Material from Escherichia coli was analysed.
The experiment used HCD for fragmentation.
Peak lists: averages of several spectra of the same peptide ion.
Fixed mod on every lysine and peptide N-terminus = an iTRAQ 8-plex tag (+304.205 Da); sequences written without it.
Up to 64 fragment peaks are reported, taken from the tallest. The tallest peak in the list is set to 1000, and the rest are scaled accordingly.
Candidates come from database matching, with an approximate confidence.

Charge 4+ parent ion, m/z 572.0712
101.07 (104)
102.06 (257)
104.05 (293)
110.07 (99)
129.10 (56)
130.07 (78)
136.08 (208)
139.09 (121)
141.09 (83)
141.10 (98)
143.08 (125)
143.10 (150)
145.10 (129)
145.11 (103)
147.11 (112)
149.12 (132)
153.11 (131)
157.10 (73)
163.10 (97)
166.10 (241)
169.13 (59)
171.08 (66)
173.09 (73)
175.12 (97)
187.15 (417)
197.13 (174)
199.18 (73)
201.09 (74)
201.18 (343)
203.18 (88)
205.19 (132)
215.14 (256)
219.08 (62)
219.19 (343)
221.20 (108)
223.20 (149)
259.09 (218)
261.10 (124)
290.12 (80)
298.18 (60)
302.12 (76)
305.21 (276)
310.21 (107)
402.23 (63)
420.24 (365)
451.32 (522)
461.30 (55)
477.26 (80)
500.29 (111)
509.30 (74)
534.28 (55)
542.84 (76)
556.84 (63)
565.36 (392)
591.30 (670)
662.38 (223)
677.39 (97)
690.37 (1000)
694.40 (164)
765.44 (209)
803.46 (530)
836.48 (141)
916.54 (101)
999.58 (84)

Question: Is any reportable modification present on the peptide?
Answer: Reportable modification: yes; deamidation on N1.

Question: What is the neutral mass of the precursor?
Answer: Result 2284.256 Da; calc: (m/z − 1.00728) × 4.

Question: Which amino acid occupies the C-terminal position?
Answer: Lysine (K)

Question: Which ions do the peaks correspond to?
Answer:
- y1, 451.32
- y2, 565.36
- y3, 694.40
- y4, 765.44
- y5, 836.48
- b1, 420.24
- b2, 477.26
- b3, 534.28
- b4, 591.30
- b5, 690.37
- b6, 803.46
- b7, 916.54
- b8-H2O, 999.58
- a5, 662.38
- int(GV-CO), 129.10
- int(AA), 143.08
- int(GV), 157.10
- int(AE-CO), 173.09
- int(LT-CO), 187.15
- int(LT-H2O), 197.13
- int(AE), 201.09
- int(LT), 215.14
- int(SM), 219.08
- int(SMA), 290.12
- immonium E, 102.06
- immonium M, 104.05
- tag ion, 305.21

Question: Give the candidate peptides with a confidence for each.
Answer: N(+0.98)GGGVILTITSMAAENK, very high

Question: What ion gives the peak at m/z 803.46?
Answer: What appears at m/z 803.46 is b6, namely the first 6 residues (NGGGVI), charge 1+.

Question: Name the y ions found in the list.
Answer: y1, y2, y3, y4 and y5.

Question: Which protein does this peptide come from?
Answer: 7alpha-hydroxysteroid dehydrogenase (hdhA, P0AET8), residues 136 to 152.